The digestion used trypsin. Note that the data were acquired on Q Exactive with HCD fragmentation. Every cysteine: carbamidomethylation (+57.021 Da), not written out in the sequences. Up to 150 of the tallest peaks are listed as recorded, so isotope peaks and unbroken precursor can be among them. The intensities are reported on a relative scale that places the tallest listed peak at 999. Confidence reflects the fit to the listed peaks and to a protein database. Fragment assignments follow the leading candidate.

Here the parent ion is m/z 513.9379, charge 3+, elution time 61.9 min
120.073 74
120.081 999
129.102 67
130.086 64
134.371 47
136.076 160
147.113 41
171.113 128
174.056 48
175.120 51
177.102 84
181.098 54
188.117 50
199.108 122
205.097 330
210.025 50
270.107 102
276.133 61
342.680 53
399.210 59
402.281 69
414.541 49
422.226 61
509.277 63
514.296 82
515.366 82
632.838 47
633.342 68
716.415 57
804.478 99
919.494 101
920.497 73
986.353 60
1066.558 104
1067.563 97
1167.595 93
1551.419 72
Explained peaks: 147.113 (y1), 402.281 (y3), 804.478 (y6), 919.494 (y7), 1066.558 (y8), 1167.595 (y9), 632.838 (y10^2), 422.226 (y10^3), 205.097 (b2), 276.133 (b3), 129.102 (y1-18), 130.086 (y1-17), 716.415 (y5-17), 177.102 (a2), 171.113 (internal PT-28), 181.098 (internal PT-18), 199.108 (internal PT), 120.081 (Imm-F), 633.342 (y10^2 iso1), 920.497 (y7 iso1), 1067.563 (y8 iso1)
Proposed peptide: FGAPTFDAW(diox)IVRK, 0.85
Elemental formula: C73H106N18O19 | Precursor mass error: +2.4 ppm | Order not fixed by the main ion series: F1-G2, A8-I10, V11-R12